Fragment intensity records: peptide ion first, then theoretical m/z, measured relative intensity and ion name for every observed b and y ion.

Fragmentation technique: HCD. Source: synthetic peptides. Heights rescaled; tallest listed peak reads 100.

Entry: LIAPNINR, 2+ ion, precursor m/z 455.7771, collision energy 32
175.1190;9 (y(1)), 227.1754;40 (b(2)), 289.1619;4 (y(2)), 298.2125;4 (b(3)), 307.1745;38 (y(5)²⁺), 342.6930;5 (y(6)²⁺), 402.2459;7 (y(3)), 516.2889;18 (y(4))
613.3416;81 (y(5)), 684.3787;100 (y(6)), 797.4628;10 (y(7))

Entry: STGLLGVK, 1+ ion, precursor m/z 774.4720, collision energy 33
147.1128;57 (y(1)), 246.1084;30 (b(3)), 246.1812;15 (y(2)), 303.2027;100 (y(3)), 359.1925;56 (b(4)), 416.2867;68 (y(4)), 472.2766;12 (b(5)), 529.2980;38 (b(6))
529.3708;11 (y(5)), 586.3923;29 (y(6)), 628.3665;15 (b(7)), 687.4399;15 (y(7))

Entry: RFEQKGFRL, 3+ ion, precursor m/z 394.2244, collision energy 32
132.1019;4 (y(1)), 288.2030;5 (y(2)), 304.1768;30 (b(2)), 310.6976;3 (y(5)²⁺), 373.7008;2 (b(6)²⁺), 433.2194;53 (b(3)), 435.2714;12 (y(3)), 492.2929;100 (y(4))
561.2780;22 (b(4)), 620.3879;16 (y(5)), 689.3729;2 (b(5)), 748.4464;1 (y(6))

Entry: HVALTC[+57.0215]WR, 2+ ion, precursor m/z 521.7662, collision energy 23
175.1190;1 (y(1)), 237.1346;60 (b(2)), 308.1717;6 (b(3)), 421.2558;4 (b(4)), 622.2766;7 (y(4)), 735.3607;10 (y(5)), 806.3978;100 (y(6)), 905.4662;20 (y(7))

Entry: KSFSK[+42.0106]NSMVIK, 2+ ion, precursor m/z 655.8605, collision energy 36
147.1128;100 (y(1)), 216.1343;10 (b(2)), 260.1969;72 (y(2)), 359.2653;22 (y(3)), 363.2027;7 (b(3)), 367.6952;5 (b(6)²⁺), 411.2112;40 (b(7)²⁺), 490.3058;9 (y(4))
577.3378;14 (y(5)), 620.3402;16 (b(5)), 691.3807;21 (y(6)), 734.3832;7 (b(6)), 821.4152;45 (b(7)), 861.4863;16 (y(7)), 948.5182;33 (y(8)), 952.4557;65 (b(8))
1051.5240;52 (b(9)), 1095.5867;29 (y(9)), 1164.6082;9 (b(10)), 1182.6188;47 (y(10))

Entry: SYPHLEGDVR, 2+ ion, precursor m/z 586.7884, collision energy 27
175.1190;1 (y(1)), 251.1026;4 (b(2)), 274.1874;37 (y(2)), 413.2143;7 (y(7)²⁺), 446.2358;2 (y(4)), 461.7407;100 (y(8)²⁺), 485.2143;3 (b(4)), 543.2723;2 (y(9)²⁺)
575.2784;6 (y(5)), 598.2984;2 (b(5)), 688.3624;9 (y(6)), 825.4213;4 (y(7)), 899.3893;7 (b(8)), 922.4741;8 (y(8))

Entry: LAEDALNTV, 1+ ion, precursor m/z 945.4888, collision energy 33
185.1284;71 (b(2)), 219.1339;12 (y(2)), 314.1711;24 (b(3)), 333.1768;7 (y(3)), 429.1980;76 (b(4)), 500.2351;100 (b(5)), 613.3192;20 (b(6)), 727.3621;7 (b(7))
828.4098;5 (b(8))